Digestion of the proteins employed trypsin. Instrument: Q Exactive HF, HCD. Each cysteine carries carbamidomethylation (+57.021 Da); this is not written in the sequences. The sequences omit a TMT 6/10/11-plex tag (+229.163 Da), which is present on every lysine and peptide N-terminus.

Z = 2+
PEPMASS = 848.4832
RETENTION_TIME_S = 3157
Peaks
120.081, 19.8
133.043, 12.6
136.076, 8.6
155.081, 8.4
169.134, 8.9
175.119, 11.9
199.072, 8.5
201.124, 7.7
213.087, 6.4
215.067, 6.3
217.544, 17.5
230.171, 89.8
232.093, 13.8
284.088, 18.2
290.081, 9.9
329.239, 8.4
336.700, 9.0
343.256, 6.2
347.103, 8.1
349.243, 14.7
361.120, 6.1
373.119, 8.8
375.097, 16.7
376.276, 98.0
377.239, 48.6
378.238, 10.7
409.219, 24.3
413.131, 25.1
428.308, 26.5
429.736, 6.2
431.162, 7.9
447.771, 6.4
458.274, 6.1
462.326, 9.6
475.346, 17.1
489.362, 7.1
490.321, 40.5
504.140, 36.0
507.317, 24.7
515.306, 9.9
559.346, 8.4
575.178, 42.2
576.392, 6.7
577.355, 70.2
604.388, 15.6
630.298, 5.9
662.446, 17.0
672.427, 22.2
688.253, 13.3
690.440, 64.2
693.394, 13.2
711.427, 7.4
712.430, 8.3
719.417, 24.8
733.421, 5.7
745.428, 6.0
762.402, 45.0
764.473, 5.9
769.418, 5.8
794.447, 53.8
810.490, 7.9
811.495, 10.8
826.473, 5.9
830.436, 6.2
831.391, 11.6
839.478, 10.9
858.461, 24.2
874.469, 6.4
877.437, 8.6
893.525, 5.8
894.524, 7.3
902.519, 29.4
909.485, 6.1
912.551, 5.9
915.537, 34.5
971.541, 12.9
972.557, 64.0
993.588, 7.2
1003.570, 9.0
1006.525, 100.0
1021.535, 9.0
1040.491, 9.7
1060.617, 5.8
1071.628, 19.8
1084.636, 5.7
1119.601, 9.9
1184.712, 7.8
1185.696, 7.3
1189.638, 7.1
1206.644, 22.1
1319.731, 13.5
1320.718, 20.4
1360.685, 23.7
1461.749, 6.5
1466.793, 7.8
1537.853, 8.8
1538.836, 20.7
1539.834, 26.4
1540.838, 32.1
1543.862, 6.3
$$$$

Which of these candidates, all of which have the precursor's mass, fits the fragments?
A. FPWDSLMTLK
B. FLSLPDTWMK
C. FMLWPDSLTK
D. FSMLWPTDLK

Option B. Matched b and y fragment ions: 4 for A, 16 for B, 3 for C and 5 for D.

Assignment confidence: 99%
Fragment annotation:
- 120.081: immonium F
- 230.171: tag ion
- 349.243: a1
- 376.276: y1
- 377.239: b1
- 462.326: a2
- 490.321: b2
- 507.317: y2
- 559.346: b3-H2O
- 577.355: b3
- 662.446: a4
- 672.427: b4-H2O
- 690.440: b4
- 693.394: y3
- 794.447: y4
- 839.478: precursor-H2O++
- 902.519: b6
- 909.485: y5
- 1003.570: b7
- 1006.525: y6
- 1119.601: y7
- 1189.638: b8
- 1206.644: y8
- 1319.731: y9
Probable co-eluting peptide: VADPVVTFCETVVETSSLK, charge 3, m/z 847.13; its peaks: y2 489.362, b3 515.306, y3 576.392, b5 711.427, y5 764.473, b6 810.490